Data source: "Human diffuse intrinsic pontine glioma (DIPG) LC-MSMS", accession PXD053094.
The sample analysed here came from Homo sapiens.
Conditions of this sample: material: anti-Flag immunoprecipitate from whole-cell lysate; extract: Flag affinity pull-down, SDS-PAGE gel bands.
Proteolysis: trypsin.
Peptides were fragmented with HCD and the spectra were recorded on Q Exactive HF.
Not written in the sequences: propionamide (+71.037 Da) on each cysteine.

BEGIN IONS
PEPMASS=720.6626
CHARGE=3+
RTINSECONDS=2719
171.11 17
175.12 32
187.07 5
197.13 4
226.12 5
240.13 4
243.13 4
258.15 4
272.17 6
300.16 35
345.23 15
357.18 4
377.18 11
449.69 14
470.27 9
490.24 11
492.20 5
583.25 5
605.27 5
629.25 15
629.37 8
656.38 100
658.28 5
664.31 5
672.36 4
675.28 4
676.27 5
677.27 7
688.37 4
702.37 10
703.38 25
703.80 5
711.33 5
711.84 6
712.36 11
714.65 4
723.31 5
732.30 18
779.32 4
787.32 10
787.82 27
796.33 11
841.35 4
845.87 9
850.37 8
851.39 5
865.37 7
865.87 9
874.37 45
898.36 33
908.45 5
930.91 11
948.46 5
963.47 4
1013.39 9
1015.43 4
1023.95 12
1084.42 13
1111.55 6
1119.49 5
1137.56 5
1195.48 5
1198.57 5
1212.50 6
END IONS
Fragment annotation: 175.12 is y1 +R, 377.18 is y3 +SD, 492.20 is y4 +D, 629.25 is y5 +H, 841.35 is y7 +PD, 898.36 is y8 +G, 449.69 is y8 2+, 1013.39 is y9 +D, 1084.42 is y10 +A, 1212.50 is y11 +Q, 675.28 is y12 2+ +H, 703.80 is y13 2+ +G, 732.30 is y14 2+ +G, 796.33 is y15 2+ +Q, 845.87 is y16 2+ +V, 874.37 is y17 2+ +G, 930.91 is y18 2+ +L, 1023.95 is y20 2+ +GE, 171.11 is b2 +LG, 300.16 is b3 +E, 470.27 is b5 +LG, 1195.48 is y11-NH3, 787.32 is y15-H2O 2+, 787.82 is y15-NH3 2+, 865.37 is y17-H2O 2+, 865.87 is y17-NH3 2+, 1015.43 is y20-NH3 2+, 714.65 is p-H2O 3+, 187.07 is internal GE, 243.13 is internal EL, 357.18 is internal GELG
Hits:
- LGELGVQGGHQADGPDHDSDR (prob. 0.99)
Calculated mass: 2158.9628 Da
Explained intensity: 56%
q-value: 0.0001
Taxon: Homo sapiens
Measured neutral mass: 2158.966 Da
Order not fixed by the main ion series: P15-D16, S19-D20